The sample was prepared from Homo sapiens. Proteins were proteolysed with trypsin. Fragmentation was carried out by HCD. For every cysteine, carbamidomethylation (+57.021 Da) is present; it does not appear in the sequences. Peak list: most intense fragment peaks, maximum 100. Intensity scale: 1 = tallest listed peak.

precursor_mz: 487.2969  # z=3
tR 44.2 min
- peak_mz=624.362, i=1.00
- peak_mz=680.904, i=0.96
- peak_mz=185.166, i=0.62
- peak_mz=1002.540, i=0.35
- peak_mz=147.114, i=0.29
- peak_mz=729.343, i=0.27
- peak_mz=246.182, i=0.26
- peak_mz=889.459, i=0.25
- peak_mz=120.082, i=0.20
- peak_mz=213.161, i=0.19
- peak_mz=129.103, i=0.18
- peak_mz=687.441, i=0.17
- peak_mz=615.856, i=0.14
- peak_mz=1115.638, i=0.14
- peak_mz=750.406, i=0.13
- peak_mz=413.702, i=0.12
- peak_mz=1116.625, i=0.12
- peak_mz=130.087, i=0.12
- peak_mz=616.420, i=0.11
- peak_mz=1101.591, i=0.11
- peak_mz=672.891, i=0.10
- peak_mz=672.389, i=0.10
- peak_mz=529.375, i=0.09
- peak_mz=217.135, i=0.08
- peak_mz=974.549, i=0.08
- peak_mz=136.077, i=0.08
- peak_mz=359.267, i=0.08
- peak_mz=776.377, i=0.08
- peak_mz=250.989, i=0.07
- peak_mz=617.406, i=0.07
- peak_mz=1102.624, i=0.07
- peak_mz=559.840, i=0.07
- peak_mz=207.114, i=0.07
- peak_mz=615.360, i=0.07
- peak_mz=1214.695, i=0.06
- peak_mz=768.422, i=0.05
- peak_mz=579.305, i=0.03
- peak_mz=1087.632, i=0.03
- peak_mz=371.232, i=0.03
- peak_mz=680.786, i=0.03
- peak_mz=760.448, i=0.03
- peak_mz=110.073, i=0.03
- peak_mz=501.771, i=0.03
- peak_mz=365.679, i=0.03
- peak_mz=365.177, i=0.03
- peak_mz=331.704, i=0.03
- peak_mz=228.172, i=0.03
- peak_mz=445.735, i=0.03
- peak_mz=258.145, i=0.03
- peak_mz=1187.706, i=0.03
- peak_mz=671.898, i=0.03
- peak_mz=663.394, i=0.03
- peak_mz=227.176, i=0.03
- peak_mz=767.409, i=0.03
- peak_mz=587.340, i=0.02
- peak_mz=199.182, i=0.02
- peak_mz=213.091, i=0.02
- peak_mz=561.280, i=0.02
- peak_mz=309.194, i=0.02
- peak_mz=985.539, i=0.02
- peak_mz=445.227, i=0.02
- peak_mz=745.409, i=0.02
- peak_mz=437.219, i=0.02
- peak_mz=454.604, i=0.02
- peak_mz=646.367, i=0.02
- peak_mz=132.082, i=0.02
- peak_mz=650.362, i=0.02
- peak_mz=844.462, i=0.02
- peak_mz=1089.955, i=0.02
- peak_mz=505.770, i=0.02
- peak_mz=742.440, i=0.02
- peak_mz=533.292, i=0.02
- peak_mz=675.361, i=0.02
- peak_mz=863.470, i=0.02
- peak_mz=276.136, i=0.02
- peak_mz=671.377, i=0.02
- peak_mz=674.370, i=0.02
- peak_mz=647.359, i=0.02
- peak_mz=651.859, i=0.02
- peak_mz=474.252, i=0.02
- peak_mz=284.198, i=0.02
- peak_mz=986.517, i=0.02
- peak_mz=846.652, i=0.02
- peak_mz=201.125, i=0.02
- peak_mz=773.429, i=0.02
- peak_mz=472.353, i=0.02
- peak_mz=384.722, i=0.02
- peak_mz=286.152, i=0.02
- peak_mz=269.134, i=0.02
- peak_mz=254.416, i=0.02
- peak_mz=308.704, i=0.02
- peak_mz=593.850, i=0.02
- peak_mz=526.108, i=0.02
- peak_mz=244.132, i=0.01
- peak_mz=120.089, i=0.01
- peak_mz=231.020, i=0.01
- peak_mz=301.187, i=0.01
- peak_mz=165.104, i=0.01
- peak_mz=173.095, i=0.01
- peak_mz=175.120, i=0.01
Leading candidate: VLERFQASGLIVK [0.99]
Formula: C67H114N18O18
Explained intensity: 58%
Observed mass: 1458.869 Da
Assigned peaks:
y1 147.114
y2 246.182
y3 359.267
y4 472.353
y5 529.375
y6++ 308.704
y7 687.441
y10++ 559.840
y11++ 624.362
y12++ 680.904
b2 213.161
b6 773.429
b11 1214.695
y1-H2O 129.103
y1-NH3 130.087
y2-H2O 228.172
y11-H2O++ 615.360
y12-H2O++ 671.898
y12-NH3++ 672.389
a2 185.166
internal-LI-CO 199.182
internal-LI 227.176
internal-SGL 258.145
internal-FQ 276.136
internal-GLI 284.198
internal-ER 286.152
internal-SGLI 371.232
internal-ERFQ 561.280
immonium F 120.082
y12-NH3++ 13C 672.891